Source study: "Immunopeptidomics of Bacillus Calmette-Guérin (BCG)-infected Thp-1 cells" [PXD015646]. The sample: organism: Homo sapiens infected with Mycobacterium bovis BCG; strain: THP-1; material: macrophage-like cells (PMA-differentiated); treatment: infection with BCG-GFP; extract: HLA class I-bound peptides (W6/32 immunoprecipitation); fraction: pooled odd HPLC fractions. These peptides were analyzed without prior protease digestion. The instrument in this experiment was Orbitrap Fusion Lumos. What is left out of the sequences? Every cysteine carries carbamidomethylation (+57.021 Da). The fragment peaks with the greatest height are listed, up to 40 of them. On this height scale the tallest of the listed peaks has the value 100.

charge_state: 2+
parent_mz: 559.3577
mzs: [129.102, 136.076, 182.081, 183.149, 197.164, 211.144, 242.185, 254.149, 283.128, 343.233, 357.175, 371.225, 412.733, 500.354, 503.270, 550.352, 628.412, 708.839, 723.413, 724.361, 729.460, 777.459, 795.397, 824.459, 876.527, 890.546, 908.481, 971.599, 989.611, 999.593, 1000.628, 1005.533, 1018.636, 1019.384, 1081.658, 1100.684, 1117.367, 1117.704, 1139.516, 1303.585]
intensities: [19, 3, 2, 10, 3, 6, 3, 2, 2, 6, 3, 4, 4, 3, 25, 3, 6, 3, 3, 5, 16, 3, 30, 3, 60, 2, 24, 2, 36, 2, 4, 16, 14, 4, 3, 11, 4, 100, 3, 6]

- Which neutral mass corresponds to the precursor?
  Multiplying (m/z − 1.00728) by 2 gives a neutral mass of 1116.701 Da.

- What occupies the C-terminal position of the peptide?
  Valine (V)

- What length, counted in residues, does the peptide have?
  It contains 9 residues.

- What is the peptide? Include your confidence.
  KLFTQILRV 0.99

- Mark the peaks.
  242.185  b2+
500.354  y4+
550.352  precursor-H2O++
628.412  y5+
729.460  y6+
876.527  y7+
971.599  y8-H2O+
989.611  y8+
1000.628  b8+
1117.704  precursor+

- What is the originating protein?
  Ras-related protein R-Ras (RRAS, P10301, Homo sapiens), residues 121 to 129.

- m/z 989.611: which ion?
  You are looking at y8+ at m/z 989.611, which corresponds to the last 8 residues (LFTQILRV), charge 1+.